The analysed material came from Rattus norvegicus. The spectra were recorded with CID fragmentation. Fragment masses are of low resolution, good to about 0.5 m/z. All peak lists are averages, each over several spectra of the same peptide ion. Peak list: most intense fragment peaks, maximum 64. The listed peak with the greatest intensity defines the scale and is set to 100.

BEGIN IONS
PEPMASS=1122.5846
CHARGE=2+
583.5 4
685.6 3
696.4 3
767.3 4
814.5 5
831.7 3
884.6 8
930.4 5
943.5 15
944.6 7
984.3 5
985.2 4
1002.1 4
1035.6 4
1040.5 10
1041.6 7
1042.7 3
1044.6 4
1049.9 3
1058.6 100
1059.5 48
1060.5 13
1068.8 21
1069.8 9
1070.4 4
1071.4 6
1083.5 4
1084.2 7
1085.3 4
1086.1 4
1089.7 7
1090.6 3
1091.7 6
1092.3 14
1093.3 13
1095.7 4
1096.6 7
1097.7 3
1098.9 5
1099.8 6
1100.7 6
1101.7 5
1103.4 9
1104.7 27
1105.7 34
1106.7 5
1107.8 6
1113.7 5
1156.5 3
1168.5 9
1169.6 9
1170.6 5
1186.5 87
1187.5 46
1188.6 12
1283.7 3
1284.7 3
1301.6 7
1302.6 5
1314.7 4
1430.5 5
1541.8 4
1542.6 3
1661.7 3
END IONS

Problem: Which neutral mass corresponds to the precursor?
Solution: The m/z less the proton mass (1.00728), all multiplied by 2, is 2243.155 Da.

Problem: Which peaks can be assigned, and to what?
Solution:
696.4,y6
767.3,y7
930.4,y8
1058.6,y9
1301.6,y11
1002.1,y17^2+
685.6,b6
814.5,b7
943.5,b8
1071.4,b9
1186.5,b10
1314.7,b11
1661.7,b14
1040.5,y9-H2O
1156.5,y10-NH3
1283.7,y11-H2O
1284.7,y11-NH3
1541.8,y13-H2O
1168.5,b10-H2O
1169.6,b10-NH3
1113.7,parent-H2O^2+
944.6,b8 iso1
1059.5,y9 iso1
1170.6,b10-NH3 iso1
1187.5,b10 iso1
1302.6,y11 iso1

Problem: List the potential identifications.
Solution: KLSISREEQDKYAIGSYTR
Confidence: confident

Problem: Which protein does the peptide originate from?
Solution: Acetyl-CoA acetyltransferase, mitochondrial (Acat1, P17764), residues 200 to 218.

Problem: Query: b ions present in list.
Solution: b6, b7, b8, b9, b10, b11 and b14.

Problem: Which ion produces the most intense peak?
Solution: It is y9 at m/z 1058.6: the last 9 residues (KYAIGSYTR), charge 1+.